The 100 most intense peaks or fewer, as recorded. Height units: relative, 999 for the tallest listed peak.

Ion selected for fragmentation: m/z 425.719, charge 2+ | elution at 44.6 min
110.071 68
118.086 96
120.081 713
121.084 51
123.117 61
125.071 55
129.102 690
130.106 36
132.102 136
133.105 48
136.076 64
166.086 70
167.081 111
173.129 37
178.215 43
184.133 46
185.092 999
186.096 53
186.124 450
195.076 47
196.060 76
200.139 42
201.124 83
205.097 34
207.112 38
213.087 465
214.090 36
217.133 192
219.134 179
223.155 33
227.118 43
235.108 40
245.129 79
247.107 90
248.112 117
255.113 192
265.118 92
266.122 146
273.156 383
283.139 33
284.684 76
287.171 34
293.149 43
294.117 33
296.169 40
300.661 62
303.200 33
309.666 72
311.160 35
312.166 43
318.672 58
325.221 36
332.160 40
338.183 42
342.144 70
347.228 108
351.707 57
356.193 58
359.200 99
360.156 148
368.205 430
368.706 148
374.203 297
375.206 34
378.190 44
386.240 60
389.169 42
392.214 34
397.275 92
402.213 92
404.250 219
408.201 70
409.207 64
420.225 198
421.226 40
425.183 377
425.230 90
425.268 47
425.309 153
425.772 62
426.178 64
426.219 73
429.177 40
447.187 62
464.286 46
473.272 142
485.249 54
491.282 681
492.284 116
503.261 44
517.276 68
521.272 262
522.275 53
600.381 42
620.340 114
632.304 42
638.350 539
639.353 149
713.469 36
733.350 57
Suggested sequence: DPFSGKTV (99%)
Modifications: none
Theoretical neutral mass: 849.4232 Da
Intensity explained: 62%
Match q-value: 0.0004
Source protein: Desmoplakin (DSP, P15924)
Location: 2098-2105
Species: Homo sapiens
Order taken from the database: none
Fragment annotation:
* 185.092 = a2
* 120.081 = F immonium
* 491.282 = y5
* 638.350 = y6
* 213.087 = b2
* 186.124 = int. GK
* 368.205 = y7(2+)
* 273.156 = int. SGK
* 374.203 = int. SGKT
* 404.250 = y4
* 420.225 = int. FSGK
* 217.133 = int. PF-28
* 219.134 = y2
* 639.353 = y6+i
* 360.156 = b3
* 368.706 = y7(2+)+i
* 473.272 = y5-18
* 492.284 = y5+i
* 620.340 = y6-18
* 347.228 = y3
* 359.200 = y7-18(2+)
* 118.086 = y1
* 201.124 = y2-18
* 245.129 = int. PF
* 342.144 = b3-18
* 517.276 = int. PFSGK
* 447.187 = b4
* 386.240 = y4-18
* 733.350 = b7
* 186.096 = a2+i
* 121.084 = F immonium+i
* 195.076 = b2-18
* 632.304 = b6
* 421.226 = int. FSGK+i
* 235.108 = int. FS
* 429.177 = b4-18
* 332.160 = a3
* 207.112 = int. FS-28
* 214.090 = b2+i
* 375.206 = int. SGKT+i
* 287.171 = int. GKT

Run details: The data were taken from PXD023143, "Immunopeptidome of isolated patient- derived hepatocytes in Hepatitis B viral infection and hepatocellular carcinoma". The sample was taken from Homo sapiens. Experimental condition: extract: HLA-I bound peptides (immunoprecipitation). Measurement was carried out with no protease digestion. Measured on Orbitrap Fusion Lumos (HCD).